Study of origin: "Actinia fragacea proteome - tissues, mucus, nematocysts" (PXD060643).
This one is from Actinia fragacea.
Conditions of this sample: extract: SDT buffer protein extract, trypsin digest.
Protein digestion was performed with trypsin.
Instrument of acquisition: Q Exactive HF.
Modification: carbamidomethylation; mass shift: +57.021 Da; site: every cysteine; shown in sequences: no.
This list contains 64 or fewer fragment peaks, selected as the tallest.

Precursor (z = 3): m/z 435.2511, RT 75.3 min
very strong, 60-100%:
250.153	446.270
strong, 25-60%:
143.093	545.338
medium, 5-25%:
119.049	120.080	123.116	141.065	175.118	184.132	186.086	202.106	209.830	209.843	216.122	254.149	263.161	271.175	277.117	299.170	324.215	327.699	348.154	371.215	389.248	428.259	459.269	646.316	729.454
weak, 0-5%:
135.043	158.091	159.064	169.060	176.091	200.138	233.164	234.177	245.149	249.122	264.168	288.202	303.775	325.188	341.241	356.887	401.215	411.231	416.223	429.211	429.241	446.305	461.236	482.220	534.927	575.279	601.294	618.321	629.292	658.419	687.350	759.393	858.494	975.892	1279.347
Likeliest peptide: ANIFEALVGTLR (confidence 99%)
Chemical formula: C59H98N16O17
Calculated mass: 1302.7296 Da
Protein match: Costars family protein v1g158749-like (LOC116299369, A0A6P8I5P4)
Specificity: one end was not made by the enzyme
Residues the ladder does not order: A1-N2
Marked peaks:
- 446.27: y4
- 545.34: y5
- 186.09: b2
- 175.12: y1
- 120.08: imm F
- 646.32: b6
- 428.26: y4-18
- 271.18: a3
- 348.15: internal FEA
- 299.17: b3
- 389.25: y3
- 729.45: y7
- 858.49: y8
- 629.29: b6-17
- 288.20: y2
- 658.42: y6
- 429.24: parent-18(3+)
- 575.28: b5
- 461.24: internal IFEA
- 618.32: a6
- 169.06: b2-17
- 158.09: a2
- 429.21: b4-17
- 759.39: b7
- 264.17: y5-18(2+)